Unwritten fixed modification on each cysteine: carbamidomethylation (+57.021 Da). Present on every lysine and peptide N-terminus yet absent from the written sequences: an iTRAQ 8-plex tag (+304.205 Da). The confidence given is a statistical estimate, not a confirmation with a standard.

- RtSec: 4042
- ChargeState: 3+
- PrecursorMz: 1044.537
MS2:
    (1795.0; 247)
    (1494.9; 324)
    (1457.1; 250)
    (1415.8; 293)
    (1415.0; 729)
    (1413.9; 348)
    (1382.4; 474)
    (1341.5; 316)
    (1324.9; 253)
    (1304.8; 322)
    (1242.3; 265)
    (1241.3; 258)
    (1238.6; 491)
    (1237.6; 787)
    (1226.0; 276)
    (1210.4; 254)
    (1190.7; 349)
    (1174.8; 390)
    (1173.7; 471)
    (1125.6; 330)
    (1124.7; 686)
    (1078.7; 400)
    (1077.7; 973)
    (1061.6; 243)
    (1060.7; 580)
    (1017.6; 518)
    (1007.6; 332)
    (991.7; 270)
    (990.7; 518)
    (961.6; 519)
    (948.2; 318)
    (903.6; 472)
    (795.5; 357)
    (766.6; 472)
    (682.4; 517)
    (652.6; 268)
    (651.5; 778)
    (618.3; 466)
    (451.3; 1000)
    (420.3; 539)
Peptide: DM[Oxidation]DLTEVITGTLW[Dioxidation]NLSSHDSIK (85%)
Cleavages seen: 13 of 21
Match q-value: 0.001
Assigned peaks: 420.3 is b(1)+; 451.3 is y(1)+; 651.5 is y(3)+; 652.6 is y(3)+ isotope; 682.4 is b(3)+; 766.6 is y(4)+; 795.5 is b(4)+; 903.6 is y(5)+; 948.2 is y(14)++; 990.7 is y(6)+; 991.7 is y(6)+ isotope; 1007.6 is b(6)-H2O+; 1060.7 is y(7)-NH3+; 1061.6 is y(7)-NH3+ isotope; 1077.7 is y(7)+; 1078.7 is y(7)+ isotope; 1124.7 is b(7)+; 1125.6 is b(7)+ isotope; 1190.7 is y(8)+; 1226.0 is y(19)++; 1237.6 is b(8)+; 1238.6 is b(8)+ isotope; 1241.3 is b(19)++; 1304.8 is y(9)+; 1341.5 is b(21)++

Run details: The sample comes from Rattus rattus. Sample details: material: INS-1E insulinoma cells; strain: INS-1E. Proteins were proteolysed with trypsin. Spectra were recorded on LTQ Orbitrap Velos using CID fragmentation. Fragment m/z values are accurate only to about 0.5.